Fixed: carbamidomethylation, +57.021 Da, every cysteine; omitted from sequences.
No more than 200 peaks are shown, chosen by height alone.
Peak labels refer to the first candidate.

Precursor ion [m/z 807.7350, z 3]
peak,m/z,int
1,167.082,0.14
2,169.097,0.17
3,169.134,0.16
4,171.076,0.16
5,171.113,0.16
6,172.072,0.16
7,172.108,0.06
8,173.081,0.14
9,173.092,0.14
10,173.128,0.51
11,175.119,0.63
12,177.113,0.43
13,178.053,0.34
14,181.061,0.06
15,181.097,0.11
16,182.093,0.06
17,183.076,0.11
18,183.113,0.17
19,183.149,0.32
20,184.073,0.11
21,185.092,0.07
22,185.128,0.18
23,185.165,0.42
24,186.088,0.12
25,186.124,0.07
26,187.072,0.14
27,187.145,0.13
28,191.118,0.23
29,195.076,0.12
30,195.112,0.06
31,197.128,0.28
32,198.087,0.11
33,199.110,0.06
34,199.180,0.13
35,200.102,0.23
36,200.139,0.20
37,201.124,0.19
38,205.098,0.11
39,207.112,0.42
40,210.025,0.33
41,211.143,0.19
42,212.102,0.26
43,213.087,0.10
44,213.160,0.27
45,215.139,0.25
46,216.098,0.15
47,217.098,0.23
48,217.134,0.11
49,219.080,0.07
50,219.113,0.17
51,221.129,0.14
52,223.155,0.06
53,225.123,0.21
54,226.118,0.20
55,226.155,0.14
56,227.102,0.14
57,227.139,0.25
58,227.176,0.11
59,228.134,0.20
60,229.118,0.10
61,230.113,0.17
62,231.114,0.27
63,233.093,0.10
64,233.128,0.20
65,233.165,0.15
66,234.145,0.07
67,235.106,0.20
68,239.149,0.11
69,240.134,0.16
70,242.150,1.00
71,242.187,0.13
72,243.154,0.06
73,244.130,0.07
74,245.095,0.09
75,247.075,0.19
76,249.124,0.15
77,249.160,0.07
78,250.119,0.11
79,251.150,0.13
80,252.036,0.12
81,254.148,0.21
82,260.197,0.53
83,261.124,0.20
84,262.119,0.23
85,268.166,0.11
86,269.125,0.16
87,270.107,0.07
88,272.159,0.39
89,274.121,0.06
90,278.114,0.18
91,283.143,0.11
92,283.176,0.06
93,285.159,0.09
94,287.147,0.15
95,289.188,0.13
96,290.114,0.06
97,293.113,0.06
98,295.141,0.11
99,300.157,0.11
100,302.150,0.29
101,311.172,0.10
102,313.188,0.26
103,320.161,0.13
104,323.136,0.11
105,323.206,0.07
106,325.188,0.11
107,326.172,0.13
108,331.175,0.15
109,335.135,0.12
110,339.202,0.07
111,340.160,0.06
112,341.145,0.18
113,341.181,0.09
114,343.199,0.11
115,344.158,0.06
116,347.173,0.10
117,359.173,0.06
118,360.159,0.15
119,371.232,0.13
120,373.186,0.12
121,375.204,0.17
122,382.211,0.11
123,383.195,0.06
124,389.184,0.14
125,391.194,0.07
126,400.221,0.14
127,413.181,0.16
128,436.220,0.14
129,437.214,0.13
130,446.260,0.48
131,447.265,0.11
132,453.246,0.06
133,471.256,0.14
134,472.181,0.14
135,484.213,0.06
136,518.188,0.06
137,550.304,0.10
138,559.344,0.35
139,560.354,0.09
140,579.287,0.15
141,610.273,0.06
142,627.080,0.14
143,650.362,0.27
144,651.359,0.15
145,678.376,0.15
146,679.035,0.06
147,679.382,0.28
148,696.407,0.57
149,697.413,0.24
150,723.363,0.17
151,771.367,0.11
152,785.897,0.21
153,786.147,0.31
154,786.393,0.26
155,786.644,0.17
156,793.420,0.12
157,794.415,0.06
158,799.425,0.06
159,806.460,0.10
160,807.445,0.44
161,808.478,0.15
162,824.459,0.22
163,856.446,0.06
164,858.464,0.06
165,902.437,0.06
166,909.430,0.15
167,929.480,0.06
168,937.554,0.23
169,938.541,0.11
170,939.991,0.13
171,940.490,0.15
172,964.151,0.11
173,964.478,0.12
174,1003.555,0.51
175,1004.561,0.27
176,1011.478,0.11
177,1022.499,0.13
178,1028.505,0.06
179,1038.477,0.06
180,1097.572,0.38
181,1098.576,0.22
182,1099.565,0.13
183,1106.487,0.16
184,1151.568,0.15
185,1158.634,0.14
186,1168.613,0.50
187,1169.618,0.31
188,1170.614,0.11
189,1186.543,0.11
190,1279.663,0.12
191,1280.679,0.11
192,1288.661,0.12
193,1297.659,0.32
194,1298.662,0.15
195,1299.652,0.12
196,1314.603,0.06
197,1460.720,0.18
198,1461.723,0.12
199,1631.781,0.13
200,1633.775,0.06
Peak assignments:
- 212.102: int TAG-H2O
- 230.113: int TAG
- 242.187: y2-H2O
- 254.148: b3-H2O
- 260.197: y2
- 272.159: b3
- 300.157: int LGE
- 302.150: int AFT-H2O
- 313.188: int ALQ
- 320.161: int AFT
- 335.135: int GNY
- 344.158: int TAGN
- 347.173: int QAF
- 371.232: y3-H2O
- 382.211: b4-H2O
- 383.195: b4-NH3
- 391.194: int AFTA
- 400.221: b4
- 437.214: int HLGE
- 446.260: y4
- 447.265: y4 13C
- 453.246: b5-H2O
- 471.256: b5
- 559.344: y5
- 679.382: y6-NH3
- 696.407: y6
- 697.413: y6 13C
- 824.459: y7
- 902.437: y16++
- 937.554: y8
- 1011.478: y18++
- 1097.572: y9
- 1098.576: y9 13C
- 1168.613: y10
- 1169.618: y10 13C
- 1170.614: y10 13C2
- 1279.663: y11-H2O
- 1297.659: y11
- 1298.662: y11 13C
- 1460.720: y12
- 1461.723: y12 13C
- 1631.781: y14
Shortlist: {"SALQAFTAGNYEACLQHLGELK": "near certain, 98%"}
Modified residues: only the fixed ones | Molecular formula: C106H165N29O34S | Explained intensity: 26% | Order taken from the database: S1-L3, T7-A8, G9-N10, G19-E20, L21-K22

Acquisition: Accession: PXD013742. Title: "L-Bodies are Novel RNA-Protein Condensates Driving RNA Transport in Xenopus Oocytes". In terms of species, the sample is from Xenopus laevis. Conditions of this sample: material: oocyte lysate, cross-linked, size-exclusion void-volume fractions; time: stage II oocyte. The enzyme used for digestion was trypsin. Mass spectrometer: Q Exactive.